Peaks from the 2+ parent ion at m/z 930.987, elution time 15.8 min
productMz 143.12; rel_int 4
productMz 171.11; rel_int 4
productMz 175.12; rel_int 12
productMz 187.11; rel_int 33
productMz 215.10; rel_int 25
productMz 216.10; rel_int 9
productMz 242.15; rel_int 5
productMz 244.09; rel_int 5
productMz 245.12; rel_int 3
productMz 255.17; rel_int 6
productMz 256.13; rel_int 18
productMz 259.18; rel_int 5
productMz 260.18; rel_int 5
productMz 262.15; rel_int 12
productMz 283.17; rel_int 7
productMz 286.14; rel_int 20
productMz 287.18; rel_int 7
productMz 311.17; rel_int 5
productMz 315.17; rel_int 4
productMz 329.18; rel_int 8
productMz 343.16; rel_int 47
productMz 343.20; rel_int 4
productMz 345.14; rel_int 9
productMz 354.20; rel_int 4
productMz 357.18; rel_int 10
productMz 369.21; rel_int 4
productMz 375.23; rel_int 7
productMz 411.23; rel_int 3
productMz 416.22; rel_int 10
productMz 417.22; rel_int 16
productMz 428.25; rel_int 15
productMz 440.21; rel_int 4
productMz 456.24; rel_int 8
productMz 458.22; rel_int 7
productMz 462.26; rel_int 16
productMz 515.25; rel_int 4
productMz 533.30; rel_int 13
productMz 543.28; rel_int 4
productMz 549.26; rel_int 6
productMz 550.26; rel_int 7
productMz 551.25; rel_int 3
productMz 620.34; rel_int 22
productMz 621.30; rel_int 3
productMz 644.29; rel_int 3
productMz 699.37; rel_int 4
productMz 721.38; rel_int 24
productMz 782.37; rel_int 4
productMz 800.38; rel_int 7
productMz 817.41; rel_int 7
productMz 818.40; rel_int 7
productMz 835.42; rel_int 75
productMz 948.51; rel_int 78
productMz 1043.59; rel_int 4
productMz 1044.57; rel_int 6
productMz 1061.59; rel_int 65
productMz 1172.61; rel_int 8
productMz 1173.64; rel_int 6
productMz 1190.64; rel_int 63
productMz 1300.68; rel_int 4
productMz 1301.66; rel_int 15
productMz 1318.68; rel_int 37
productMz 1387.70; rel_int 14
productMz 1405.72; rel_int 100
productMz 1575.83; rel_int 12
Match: DVAGLSQELLNTSASLSR (99%)
Modifications: none; Formula: C77H133N23O30; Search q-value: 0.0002; Residues whose order the peaks leave open: D1-V2
Interpreted peaks: 1405.72 -> y13, 948.51 -> y9, 835.42 -> y8, 1061.59 -> y10, 1190.64 -> y11, 343.16 -> b4, 1318.68 -> y12, 187.11 -> a2, 215.10 -> b2, 721.38 -> y7, 620.34 -> y6, 286.14 -> b3, 462.26 -> y4, 1301.66 -> y12-NH3, 428.25 -> a5, 1387.70 -> y13-H2O, 533.30 -> y5, 262.15 -> y2, 1575.83 -> y15, 175.12 -> y1, 216.10 -> internal SQ, 345.14 -> internal SQE, 329.18 -> internal LSQ, 456.24 -> b5, 1172.61 -> y11-H2O, 818.40 -> y8-NH3, 375.23 -> y3, 800.38 -> b8, 817.41 -> y8-H2O, 458.22 -> internal LSQE, 1044.57 -> y10-NH3, 242.15 -> internal AGL, 311.17 -> internal LSQ-H2O, 543.28 -> b6, 782.37 -> b8-H2O, 1300.68 -> y12-H2O, 171.11 -> internal VA, 1043.59 -> y10-H2O, 143.12 -> internal VA-CO, 315.17 -> a4, 245.12 -> y2-NH3

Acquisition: Cleaved with trypsin. Run on Orbitrap Fusion Lumos.